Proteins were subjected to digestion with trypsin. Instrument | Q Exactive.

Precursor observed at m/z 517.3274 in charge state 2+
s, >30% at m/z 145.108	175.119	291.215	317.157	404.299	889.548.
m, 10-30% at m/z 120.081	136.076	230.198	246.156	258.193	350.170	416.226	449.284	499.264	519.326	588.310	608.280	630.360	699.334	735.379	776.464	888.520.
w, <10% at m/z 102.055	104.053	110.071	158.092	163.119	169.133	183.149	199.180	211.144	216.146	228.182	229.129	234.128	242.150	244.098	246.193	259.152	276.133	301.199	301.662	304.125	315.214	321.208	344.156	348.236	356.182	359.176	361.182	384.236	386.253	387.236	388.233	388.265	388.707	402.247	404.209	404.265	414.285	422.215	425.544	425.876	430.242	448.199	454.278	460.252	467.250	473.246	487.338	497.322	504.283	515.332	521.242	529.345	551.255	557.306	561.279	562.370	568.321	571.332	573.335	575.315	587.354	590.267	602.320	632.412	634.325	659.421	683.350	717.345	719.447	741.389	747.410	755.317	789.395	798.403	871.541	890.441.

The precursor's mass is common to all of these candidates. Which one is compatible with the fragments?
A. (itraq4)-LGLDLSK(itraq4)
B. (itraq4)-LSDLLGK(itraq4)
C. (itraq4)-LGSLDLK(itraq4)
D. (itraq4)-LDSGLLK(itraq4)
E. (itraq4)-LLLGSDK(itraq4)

C.

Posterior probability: 99%
Ions assigned:
  291.215 y1
  404.299 y2
  519.326 y3
  632.412 y4
  719.447 y5
  776.464 y6
  258.193 b1
  315.214 b2
  402.247 b3
  515.332 b4
  630.360 b5
  384.236 b3-H2O
  497.322 b4-H2O
  230.198 a1
  487.338 a4
  145.108 cleaved tag